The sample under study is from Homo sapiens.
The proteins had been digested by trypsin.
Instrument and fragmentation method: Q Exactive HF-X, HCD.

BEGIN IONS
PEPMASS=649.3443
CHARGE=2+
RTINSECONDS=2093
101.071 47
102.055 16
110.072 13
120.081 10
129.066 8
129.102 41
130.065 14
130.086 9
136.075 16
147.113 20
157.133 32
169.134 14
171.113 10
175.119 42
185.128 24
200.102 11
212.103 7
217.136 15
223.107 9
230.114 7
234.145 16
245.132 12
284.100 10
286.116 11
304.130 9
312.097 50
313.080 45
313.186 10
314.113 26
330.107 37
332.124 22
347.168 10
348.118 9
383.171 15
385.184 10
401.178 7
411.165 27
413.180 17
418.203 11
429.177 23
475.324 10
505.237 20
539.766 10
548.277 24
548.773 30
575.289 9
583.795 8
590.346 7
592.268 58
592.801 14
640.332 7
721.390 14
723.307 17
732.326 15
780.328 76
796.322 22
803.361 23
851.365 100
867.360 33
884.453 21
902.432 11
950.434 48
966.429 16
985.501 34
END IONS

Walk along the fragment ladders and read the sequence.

Precursor at m/z 649.3443 and 2+, hence neutral mass 1296.674 Da.

With water plus a proton (19.018) as the starting point, the y ladder from the C-terminus reads:
y1 147.113: +128.095 = K
y2 234.145: +87.032 = S
y4 475.324: +241.179 = possibly K + L/I
y5 590.346: +115.022 = D
y6 721.390: +131.044 = M
y7 884.453: +163.063 = Y
y8 985.501: +101.048 = T
Spacing between the final y ion and MH+: 312.18 = a gap (residues unknown)

b ladder as read from the N-terminus, with a proton (1.007) as the base:
b2 185.128: +184.121 = possibly A + L/I
b3 313.186: +128.058 = Q

From these steps alone: [184.121]QTYMD[241.179]SK.

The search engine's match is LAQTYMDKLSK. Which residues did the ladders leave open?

184.121: LA, 184.121 by calculation
241.179: KL, 241.179 by calculation
Calculated mass 1296.675 Da; observed 1296.674 Da.

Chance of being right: 99%
What each peak is: 101.071 immonium Q, 129.102 y1-H2O, 130.086 y1-NH3, 136.075 immonium Y, 147.113 y1, 157.133 a2, 185.128 b2, 234.145 y2, 313.186 b3, 475.324 y4, 548.277 y9-H2O^2, 548.773 y9-NH3^2, 583.795 y10-H2O^2, 590.346 y5, 592.801 y10^2, 640.332 precursor-H2O^2, 721.390 y6, 884.453 y7, 985.501 y8